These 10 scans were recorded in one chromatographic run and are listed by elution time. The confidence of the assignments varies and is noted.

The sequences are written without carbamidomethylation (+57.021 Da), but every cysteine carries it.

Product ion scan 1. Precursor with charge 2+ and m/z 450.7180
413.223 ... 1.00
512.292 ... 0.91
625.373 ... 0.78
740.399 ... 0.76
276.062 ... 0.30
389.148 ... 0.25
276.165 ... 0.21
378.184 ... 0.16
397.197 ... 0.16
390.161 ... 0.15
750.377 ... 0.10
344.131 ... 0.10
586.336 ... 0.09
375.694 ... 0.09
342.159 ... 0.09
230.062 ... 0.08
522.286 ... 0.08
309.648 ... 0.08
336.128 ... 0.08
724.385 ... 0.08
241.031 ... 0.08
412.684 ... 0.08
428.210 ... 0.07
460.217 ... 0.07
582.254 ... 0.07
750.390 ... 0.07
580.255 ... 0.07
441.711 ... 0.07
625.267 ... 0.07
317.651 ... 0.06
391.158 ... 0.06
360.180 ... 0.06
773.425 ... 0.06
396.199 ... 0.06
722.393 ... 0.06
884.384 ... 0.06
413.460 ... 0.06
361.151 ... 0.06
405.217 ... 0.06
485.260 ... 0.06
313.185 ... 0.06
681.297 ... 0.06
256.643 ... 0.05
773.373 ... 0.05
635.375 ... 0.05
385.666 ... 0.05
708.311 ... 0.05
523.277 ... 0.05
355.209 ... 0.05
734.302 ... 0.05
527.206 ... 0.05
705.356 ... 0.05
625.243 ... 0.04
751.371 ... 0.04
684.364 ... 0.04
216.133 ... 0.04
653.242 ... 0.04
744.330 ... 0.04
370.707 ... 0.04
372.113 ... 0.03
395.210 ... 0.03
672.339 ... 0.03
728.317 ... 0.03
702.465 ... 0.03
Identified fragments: 276.062 is b2+, 276.165 is y2+, 313.185 is y5++, 361.151 is a3+, 370.707 is y6++, 389.148 is b3+, 395.210 is y3-H2O+, 396.199 is y3-NH3+, 413.223 is y3+, 441.711 is p-H2O++, 512.292 is y4+, 625.267 is b5+, 625.373 is y5+, 708.311 is b6-H2O+, 722.393 is y6-H2O+, 740.399 is y6+
Putative peptide: CDLVHTR
Probability correct: 99%
Theoretical neutral mass: 899.4283 Da
Taxon: Homo sapiens
Precursor neutral mass: 899.421 Da

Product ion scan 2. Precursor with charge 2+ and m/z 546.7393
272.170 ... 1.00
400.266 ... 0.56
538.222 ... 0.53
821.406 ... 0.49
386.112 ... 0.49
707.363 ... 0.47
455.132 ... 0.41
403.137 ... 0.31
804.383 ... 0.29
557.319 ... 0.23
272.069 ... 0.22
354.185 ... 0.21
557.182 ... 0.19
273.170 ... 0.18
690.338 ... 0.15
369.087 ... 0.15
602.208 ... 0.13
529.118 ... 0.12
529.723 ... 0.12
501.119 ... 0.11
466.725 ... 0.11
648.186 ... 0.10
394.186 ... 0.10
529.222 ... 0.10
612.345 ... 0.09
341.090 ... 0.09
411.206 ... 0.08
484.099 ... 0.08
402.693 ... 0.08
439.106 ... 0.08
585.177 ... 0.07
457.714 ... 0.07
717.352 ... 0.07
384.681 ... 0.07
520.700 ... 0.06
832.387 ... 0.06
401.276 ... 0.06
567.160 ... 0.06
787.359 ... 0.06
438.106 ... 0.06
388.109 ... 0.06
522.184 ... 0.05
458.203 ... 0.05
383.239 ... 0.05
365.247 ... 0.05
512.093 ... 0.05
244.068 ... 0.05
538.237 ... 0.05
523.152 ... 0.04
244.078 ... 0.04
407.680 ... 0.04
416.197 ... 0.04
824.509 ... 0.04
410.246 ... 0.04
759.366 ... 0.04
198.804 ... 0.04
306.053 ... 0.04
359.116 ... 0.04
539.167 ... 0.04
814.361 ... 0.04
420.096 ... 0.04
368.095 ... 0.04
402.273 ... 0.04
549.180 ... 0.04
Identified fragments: 244.078 is a2+, 272.069 is b2+, 272.170 is y2+, 354.185 is y5++, 369.087 is b3-NH3+, 383.239 is y3-NH3+, 386.112 is b3+, 400.266 is y3+, 402.693 is y6-NH3++, 411.206 is y6++, 466.725 is y7++, 529.118 is b4-NH3+, 538.222 is p-NH3++, 690.338 is y5-NH3+, 707.363 is y5+, 804.383 is y6-NH3+, 821.406 is y6+
Putative peptide: CQ(-17.03)NCFKPR
Probability correct: 65%
Precursor neutral mass: 1091.464 Da

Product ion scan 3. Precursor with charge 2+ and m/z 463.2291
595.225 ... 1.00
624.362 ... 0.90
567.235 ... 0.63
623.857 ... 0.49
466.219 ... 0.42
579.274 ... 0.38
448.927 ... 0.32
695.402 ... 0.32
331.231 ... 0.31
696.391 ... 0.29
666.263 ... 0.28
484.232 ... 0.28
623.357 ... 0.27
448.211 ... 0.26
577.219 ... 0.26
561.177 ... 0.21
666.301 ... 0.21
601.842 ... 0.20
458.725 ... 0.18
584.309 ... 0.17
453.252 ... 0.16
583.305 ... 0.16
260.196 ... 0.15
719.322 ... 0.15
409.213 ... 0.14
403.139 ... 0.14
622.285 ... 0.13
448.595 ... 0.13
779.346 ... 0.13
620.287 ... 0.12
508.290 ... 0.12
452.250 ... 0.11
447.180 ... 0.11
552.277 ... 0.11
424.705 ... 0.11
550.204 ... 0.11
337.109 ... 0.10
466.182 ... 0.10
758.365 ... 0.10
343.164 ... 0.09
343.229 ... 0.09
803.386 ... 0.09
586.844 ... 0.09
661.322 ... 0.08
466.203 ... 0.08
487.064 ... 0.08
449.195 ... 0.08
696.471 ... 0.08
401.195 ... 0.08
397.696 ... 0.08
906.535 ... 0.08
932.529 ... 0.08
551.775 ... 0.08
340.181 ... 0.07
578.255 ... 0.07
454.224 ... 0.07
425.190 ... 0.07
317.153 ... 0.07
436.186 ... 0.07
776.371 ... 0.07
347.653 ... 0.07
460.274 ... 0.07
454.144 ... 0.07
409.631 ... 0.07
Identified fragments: 260.196 is y2+, 331.231 is y3+, 340.181 is y6-NH3++, 343.164 is b3+, 397.696 is y7-NH3++, 454.224 is p-H2O++, 466.219 is y4-H2O+, 484.232 is y4+, 567.235 is a5+, 577.219 is b5-H2O+, 583.305 is y5+, 595.225 is b5+, 666.263 is b6+, 696.391 is y6+, 779.346 is b7+
Putative peptide: NDLVEALK with an aluminium ion in place of three protons (+23.958 Da); the site is not settled
Probability correct: 90%
Taxon: Homo sapiens
Precursor neutral mass: 924.444 Da

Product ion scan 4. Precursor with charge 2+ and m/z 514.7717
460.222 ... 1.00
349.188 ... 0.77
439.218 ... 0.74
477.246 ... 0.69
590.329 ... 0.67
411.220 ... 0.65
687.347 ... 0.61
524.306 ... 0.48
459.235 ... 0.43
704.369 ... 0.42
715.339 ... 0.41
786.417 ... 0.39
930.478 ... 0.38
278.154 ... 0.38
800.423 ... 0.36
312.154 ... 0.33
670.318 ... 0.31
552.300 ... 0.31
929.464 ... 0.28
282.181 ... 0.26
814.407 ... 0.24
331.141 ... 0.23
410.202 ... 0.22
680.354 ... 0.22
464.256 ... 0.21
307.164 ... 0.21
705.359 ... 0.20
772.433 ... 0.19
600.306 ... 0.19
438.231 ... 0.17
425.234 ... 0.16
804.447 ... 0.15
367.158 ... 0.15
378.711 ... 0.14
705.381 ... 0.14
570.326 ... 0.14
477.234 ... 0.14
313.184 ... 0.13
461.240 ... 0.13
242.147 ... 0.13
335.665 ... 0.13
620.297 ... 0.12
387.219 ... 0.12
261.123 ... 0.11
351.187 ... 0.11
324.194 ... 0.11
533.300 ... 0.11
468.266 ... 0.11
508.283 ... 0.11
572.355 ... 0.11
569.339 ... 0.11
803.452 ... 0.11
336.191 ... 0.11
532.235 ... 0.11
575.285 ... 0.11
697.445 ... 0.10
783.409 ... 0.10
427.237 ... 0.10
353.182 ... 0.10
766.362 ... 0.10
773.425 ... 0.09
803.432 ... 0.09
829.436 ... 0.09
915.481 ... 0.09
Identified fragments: no assignments
Putative peptide: no reliable match
Precursor neutral mass: 1027.529 Da

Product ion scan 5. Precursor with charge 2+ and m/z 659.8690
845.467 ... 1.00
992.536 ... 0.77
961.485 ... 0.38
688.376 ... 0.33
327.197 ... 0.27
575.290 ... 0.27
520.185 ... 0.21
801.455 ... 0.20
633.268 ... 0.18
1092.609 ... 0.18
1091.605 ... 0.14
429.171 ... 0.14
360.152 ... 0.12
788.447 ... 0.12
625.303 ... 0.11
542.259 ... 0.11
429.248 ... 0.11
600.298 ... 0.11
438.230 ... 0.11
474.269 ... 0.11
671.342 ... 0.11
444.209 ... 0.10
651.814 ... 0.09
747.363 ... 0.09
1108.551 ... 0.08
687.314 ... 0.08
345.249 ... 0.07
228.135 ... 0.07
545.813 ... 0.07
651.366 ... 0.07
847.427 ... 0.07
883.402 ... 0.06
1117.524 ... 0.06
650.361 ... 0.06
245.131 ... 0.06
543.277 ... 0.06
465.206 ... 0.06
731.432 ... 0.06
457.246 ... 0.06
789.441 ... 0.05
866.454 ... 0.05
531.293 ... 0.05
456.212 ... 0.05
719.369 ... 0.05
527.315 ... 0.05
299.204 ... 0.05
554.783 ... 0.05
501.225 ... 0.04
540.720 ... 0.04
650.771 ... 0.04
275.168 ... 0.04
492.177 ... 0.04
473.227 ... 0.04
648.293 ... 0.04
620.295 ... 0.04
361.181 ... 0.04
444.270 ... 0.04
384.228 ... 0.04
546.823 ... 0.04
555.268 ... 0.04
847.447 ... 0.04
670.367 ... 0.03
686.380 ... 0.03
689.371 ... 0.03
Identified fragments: 228.135 is b2+, 299.204 is a3+, 327.197 is b3+, 345.249 is y3+, 457.246 is b4-NH3+, 474.269 is b4+, 531.293 is b5+, 651.366 is p-NH3++, 731.432 is y7+, 788.447 is y8+, 845.467 is y9+, 992.536 is y10+, 1091.605 is y11+, 1092.609 is y11+ isotope
Putative peptide: NIVFGGGTEVVVK
Probability correct: 99%
Theoretical neutral mass: 1317.7293 Da
Precursor neutral mass: 1317.723 Da

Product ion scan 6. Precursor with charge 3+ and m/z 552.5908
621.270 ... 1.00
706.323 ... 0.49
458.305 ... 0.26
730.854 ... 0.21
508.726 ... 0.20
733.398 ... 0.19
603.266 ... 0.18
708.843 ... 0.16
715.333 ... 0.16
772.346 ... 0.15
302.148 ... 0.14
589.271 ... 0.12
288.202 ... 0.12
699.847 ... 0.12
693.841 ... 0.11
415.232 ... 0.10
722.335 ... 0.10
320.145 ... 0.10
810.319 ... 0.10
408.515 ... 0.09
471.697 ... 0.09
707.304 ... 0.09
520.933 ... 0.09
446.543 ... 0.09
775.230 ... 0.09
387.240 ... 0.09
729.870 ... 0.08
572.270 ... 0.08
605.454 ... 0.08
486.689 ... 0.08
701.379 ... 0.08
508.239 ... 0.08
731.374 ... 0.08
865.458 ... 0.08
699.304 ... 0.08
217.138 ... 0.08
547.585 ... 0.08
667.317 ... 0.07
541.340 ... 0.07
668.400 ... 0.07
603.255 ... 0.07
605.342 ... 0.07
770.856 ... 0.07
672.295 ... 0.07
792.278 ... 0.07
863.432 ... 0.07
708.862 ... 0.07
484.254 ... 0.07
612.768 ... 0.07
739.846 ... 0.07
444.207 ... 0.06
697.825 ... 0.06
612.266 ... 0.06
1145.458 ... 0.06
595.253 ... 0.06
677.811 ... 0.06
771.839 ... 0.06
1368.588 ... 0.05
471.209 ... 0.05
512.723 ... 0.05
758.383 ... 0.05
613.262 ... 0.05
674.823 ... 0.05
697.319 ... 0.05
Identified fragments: 217.138 is a2+, 288.202 is y2+, 302.148 is b3+, 387.240 is a4+, 415.232 is b4+, 458.305 is y4+, 541.340 is y5-CH4SO+, 589.271 is y10-CH4SO++, 605.342 is y5+, 612.266 is y10-H2O++, 612.768 is y10-NH3++, 621.270 is y10++, 677.811 is y11++, 697.319 is y12-H2O++, 697.825 is y12-NH3++, 706.323 is y12++, 733.398 is y6+, 739.846 is y13-CH4SO++, 771.839 is y13++, 1368.588 is b12+
Putative peptide: IMGIPEEEQM(+15.99)GLLR + an aluminium ion in place of three protons (+23.958 Da) (site open)
Probability correct: 90%
Taxon: Homo sapiens
Precursor neutral mass: 1654.751 Da

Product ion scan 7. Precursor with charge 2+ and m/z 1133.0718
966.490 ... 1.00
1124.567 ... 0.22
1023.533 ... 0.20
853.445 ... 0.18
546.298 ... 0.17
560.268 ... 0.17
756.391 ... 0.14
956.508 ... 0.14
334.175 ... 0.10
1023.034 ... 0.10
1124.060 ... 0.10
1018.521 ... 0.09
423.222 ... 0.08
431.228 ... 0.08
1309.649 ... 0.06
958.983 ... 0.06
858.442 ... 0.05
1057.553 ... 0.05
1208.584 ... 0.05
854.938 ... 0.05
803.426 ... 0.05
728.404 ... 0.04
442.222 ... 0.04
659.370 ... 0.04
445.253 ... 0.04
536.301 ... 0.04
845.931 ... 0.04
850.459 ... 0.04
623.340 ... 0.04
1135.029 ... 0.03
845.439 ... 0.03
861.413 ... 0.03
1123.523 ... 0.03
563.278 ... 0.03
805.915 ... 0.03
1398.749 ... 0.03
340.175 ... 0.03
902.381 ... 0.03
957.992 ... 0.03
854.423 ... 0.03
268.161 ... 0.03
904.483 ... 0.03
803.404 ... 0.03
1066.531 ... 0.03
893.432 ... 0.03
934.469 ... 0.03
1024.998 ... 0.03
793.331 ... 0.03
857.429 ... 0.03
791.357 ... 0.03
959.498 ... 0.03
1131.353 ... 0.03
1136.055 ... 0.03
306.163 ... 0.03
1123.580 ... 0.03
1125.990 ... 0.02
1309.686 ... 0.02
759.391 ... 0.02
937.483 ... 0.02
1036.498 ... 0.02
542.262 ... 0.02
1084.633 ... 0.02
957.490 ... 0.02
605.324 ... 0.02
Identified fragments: 334.175 is b3+, 423.222 is int(PEPV), 431.228 is b4+, 445.253 is y4+, 542.262 is b5-H2O+, 546.298 is y5+, 560.268 is b5+, 623.340 is int(PEPVTV), 756.391 is b7+, 853.445 is y16++, 857.429 is b8+, 904.483 is y9+, 956.508 is b9+, 957.490 is y18-H2O++, 957.992 is y18-H2O++ isotope, 966.490 is y18++, 1018.521 is y10+, 1023.034 is y19++, 1023.533 is y19++ isotope, 1057.553 is b10+, 1124.060 is p-H2O++, 1124.567 is p-NH3++, 1309.649 is y12+
Putative peptide: GYLPEPVTVTW(+3.99)NSGTLTNGVR
Probability correct: 90%
Theoretical neutral mass: 2264.1437 Da
Precursor neutral mass: 2264.129 Da

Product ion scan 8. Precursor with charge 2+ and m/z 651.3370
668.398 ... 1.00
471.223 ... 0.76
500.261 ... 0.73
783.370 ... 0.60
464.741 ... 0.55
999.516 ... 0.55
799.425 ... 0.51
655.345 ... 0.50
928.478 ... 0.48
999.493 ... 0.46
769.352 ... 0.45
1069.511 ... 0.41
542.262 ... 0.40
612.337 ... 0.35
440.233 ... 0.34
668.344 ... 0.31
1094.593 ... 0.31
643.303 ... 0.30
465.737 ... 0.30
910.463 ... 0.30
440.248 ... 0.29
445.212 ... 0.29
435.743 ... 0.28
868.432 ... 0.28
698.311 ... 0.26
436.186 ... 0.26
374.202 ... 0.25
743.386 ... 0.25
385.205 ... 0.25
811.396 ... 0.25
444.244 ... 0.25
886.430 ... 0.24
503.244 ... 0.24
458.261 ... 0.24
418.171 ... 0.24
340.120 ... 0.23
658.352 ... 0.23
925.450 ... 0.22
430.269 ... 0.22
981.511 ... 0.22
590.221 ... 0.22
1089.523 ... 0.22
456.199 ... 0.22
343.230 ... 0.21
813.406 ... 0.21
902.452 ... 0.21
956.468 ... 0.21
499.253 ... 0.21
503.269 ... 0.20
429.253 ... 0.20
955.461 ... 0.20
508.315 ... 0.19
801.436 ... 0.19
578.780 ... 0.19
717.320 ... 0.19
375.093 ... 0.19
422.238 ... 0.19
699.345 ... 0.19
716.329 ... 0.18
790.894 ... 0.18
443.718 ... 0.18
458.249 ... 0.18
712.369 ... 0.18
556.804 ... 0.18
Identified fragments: 374.202 is y4+, 385.205 is int(SSPI), 440.248 is b5-H2O+, 445.212 is int(IMEA), 458.261 is b5+, 471.223 is int(PIME), 503.244 is y5+, 542.262 is int(PIMEA), 655.345 is int(PIMEAI), 668.398 is b7+, 910.463 is b9-H2O+, 928.478 is b9+, 981.511 is b10-H2O+, 999.516 is b10+, 1089.523 is y11+, 1094.593 is b11-H2O+
Putative peptide: VLASSPIMEAIGN
Probability correct: 99%
Theoretical neutral mass: 1300.6697 Da
Taxon: Homo sapiens
Precursor neutral mass: 1300.659 Da

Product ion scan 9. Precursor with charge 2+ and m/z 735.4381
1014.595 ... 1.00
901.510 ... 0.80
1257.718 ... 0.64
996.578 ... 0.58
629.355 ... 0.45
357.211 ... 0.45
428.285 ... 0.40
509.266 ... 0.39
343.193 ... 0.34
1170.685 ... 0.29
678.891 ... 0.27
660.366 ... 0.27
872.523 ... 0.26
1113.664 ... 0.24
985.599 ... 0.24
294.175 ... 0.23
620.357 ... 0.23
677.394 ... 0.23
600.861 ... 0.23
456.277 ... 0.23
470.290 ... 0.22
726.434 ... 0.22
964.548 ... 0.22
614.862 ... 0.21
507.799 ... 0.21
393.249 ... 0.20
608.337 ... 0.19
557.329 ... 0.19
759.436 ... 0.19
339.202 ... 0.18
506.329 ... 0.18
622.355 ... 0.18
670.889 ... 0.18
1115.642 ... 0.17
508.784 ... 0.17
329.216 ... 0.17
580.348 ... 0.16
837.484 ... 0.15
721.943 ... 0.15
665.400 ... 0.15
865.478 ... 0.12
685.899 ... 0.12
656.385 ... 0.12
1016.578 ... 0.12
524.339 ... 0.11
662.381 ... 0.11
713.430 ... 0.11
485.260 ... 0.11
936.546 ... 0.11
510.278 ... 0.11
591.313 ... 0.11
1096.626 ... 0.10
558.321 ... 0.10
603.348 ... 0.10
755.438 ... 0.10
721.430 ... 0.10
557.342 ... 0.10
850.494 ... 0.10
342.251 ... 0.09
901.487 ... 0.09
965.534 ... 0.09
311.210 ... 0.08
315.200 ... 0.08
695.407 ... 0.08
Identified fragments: 329.216 is a4+, 339.202 is b4-H2O+, 357.211 is b4+, 393.249 is y3+, 428.285 is a5+, 456.277 is b5+, 506.329 is y4+, 507.799 is y9++, 557.342 is y10++, 603.348 is y5+, 620.357 is y12-H2O++, 629.355 is y12++, 660.366 is y6+, 677.394 is y13-NH3++, 685.899 is y13++, 726.434 is p-H2O++, 850.494 is b9-NH3+, 901.510 is y8+, 936.546 is a10+, 964.548 is b10+, 1014.595 is y9+, 1096.626 is y10-NH3+, 1113.664 is y10+, 1170.685 is y11+, 1257.718 is y12+
Putative peptide: VISGVLQLGN(-17.03)IVFK
Probability correct: 65%
Other contenders: VISGVLQ(-17.03)LGNIVFK, probability 5%
Localization is not certain.
Precursor neutral mass: 1468.862 Da

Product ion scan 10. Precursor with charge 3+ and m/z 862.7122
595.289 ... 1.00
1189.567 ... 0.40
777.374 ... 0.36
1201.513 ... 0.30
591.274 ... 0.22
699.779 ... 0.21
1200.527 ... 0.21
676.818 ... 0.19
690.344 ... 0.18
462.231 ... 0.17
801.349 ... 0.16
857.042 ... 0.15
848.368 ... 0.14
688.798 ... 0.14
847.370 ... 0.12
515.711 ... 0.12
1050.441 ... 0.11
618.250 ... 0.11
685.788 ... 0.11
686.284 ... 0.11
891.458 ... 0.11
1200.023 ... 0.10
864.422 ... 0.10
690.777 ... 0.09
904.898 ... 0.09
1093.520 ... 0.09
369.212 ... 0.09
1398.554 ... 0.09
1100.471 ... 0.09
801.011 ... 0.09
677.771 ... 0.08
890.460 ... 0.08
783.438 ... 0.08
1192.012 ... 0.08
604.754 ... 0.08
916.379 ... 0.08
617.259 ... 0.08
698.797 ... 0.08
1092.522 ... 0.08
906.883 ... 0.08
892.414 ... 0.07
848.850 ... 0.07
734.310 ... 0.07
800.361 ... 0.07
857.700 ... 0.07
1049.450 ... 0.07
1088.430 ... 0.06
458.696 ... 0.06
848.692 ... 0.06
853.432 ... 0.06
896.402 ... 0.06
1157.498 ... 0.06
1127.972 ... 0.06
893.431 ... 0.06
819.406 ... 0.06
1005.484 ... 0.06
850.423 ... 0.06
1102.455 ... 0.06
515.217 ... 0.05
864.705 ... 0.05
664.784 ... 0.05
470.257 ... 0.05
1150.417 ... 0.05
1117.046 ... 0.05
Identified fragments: no assignments
Putative peptide: unidentified
Precursor neutral mass: 2585.115 Da

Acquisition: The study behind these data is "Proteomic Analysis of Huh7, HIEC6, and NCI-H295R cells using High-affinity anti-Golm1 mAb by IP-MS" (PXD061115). The origin of the sample is Homo sapiens. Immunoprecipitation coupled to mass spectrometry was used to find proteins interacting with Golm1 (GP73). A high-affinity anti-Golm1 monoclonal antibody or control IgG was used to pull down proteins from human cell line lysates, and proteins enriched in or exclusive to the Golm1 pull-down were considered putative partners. Sample details: strain: NCI-H295R; treatment: control IgG pull-down; extract: immunoprecipitation. The enzyme used for digestion was trypsin. The mass spectrometer was Bruker Daltonics timsTOF series.